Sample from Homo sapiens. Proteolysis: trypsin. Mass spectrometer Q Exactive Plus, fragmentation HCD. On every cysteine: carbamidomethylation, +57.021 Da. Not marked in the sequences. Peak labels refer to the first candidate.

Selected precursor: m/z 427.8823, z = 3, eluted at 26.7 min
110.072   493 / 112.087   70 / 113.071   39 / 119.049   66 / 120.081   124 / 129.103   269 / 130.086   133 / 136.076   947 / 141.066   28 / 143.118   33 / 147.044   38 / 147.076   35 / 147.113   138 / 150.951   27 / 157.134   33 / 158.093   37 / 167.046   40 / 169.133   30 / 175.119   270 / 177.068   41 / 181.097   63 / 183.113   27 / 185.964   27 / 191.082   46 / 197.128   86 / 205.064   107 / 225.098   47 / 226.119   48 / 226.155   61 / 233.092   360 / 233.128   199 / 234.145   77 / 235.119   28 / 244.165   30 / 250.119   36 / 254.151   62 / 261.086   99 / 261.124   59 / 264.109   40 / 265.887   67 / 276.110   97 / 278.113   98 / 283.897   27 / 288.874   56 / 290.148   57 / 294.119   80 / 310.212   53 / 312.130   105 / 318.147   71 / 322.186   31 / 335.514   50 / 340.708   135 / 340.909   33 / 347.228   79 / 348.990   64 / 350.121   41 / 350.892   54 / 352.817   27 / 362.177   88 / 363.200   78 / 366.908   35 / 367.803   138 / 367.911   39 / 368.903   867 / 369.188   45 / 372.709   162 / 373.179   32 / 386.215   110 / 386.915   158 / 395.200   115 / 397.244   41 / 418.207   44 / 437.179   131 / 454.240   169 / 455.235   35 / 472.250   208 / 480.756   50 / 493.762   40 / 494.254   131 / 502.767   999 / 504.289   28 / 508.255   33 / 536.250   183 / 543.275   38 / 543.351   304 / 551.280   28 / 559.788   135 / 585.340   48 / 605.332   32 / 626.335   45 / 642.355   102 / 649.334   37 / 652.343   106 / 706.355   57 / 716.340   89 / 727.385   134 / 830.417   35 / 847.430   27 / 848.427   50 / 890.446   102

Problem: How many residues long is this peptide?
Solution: 10 residues.

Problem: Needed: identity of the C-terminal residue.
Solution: That is arginine (R).

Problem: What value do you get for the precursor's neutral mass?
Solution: By the relation M = (m/z − 1.00728) × 3, M is 1280.625 Da.

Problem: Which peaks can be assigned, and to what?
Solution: imm. R-17 = 112.087, imm. Y = 136.076, y1-17 = 158.093, y1 = 175.119, a2 = 250.119, b2-17 = 261.086, b2 = 278.113, y5^2 = 322.186, y8^3 = 335.514, y3-17 = 369.188, y6^2 = 372.709, y3 = 386.215, y7^2 = 454.240, y8-18^2 = 493.762, y8-17^2 = 494.254, y8^2 = 502.767, y9-17^2 = 551.280, y9^2 = 559.788, y5-17 = 626.335, y6-17 = 727.385, y7-17 = 890.446

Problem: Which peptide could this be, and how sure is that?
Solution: YNPYTTRPNR
Match confidence: 0.99
Other possibilities: n/a
Looks chimeric with: M(ox)GLVM(ox)DR [z=2] - b2 = 205.064, y2 = 290.148, b3 = 318.147, y3 = 437.179, y4 = 536.250, y5 = 649.334, y6 = 706.355